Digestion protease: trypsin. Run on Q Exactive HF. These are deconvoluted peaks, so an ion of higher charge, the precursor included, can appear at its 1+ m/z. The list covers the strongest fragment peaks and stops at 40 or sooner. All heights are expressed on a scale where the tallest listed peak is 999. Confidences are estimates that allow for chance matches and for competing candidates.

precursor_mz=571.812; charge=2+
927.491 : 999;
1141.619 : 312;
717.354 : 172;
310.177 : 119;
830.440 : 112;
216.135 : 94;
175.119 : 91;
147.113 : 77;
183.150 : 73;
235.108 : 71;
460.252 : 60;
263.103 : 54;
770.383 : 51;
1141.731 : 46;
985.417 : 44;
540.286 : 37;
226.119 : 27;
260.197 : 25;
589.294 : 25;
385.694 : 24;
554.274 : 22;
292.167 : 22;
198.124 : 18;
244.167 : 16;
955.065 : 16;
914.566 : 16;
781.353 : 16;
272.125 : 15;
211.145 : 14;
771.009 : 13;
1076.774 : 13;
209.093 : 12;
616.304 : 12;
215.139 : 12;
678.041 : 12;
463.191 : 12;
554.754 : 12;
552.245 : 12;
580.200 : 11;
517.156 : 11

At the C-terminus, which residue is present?
R (arginine).

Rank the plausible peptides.
1. SKPLQEAVDR, probability 99%

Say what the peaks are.
y8 927.491, y6 717.354, y7 830.440, b2 216.135, y1 175.119, internal PL-CO 183.150, y4 460.252, y5 589.294, b2-H2O 198.124, internal PL 211.145

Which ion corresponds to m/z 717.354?
Peak m/z 717.354 -> y6: the last 6 residues (QEAVDR), charge 1+.